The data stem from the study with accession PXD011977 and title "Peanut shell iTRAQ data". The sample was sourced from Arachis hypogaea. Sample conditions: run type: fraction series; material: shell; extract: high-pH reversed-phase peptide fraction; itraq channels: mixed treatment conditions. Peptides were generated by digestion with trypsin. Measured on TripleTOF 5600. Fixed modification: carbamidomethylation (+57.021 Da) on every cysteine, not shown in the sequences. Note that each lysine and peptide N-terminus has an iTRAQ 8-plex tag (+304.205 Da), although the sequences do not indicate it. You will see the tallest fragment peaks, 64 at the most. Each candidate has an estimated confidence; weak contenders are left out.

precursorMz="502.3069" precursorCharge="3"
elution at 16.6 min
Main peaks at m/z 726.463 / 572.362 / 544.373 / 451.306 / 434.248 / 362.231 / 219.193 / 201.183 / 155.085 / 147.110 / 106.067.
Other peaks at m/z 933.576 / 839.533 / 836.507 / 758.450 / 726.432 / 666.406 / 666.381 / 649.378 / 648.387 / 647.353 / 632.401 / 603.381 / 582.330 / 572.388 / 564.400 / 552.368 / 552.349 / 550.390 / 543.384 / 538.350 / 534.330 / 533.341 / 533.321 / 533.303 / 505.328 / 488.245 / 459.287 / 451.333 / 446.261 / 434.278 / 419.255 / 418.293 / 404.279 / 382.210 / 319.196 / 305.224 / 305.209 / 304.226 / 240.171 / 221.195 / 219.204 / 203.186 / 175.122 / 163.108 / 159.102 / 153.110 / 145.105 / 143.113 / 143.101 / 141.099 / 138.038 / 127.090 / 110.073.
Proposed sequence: GPIPGINTK (confidence 50%); else GPLPGINTK (confidence 50%)
Mass alone cannot separate the I and L versions.
Precursor neutral mass: 1503.899 Da
Annotation (first sequence): 305.21 (intact tag), 362.23 (b1), 382.21 (internal PGIN), 459.29 (b2), 544.37 (a3), 552.37 (y2), 572.36 (b3), 648.39 (y3-H2O), 649.38 (y3-NH3), 666.41 (y3), 726.43 (b5), 836.51 (y5), 839.53 (b6), 933.58 (y6)